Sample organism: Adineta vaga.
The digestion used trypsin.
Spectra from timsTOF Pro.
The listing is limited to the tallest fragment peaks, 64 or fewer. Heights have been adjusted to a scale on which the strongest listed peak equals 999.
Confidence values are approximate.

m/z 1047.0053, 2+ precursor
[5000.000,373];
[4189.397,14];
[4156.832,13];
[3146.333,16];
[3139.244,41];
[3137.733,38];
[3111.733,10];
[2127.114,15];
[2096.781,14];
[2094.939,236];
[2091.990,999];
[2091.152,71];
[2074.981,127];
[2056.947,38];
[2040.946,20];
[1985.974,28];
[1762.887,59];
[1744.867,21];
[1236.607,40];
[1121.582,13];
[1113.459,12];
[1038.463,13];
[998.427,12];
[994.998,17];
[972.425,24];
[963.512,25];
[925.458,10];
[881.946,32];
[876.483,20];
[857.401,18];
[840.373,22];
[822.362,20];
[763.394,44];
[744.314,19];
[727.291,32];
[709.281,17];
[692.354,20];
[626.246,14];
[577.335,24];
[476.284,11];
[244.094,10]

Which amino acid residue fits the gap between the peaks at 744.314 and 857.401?
Peak-to-peak difference 113.087; matches leucine or isoleucine (L/I), residue mass 113.084.

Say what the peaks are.
476.28 y4
577.34 y5
692.35 y6
763.39 y7
876.48 y8
963.51 y9
1121.58 y11
1236.61 y12
1762.89 y17
881.95 y17^2
925.46 y18^2
244.09 b2
744.31 b7
857.40 b8
972.43 b9
1744.87 y17-H2O
626.25 b6-NH3
727.29 b7-NH3
840.37 b8-NH3
1113.46 b11-NH3

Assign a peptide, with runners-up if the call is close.
QDSPTNTIDGTSIADTTTVR
Posterior probability: 0.99

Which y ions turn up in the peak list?
y4, y5, y6, y7, y8, y9, y11, y12, y17 and y18.

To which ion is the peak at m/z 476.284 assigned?
m/z 476.284 represents y4, namely the last 4 residues (TTVR), charge 1+.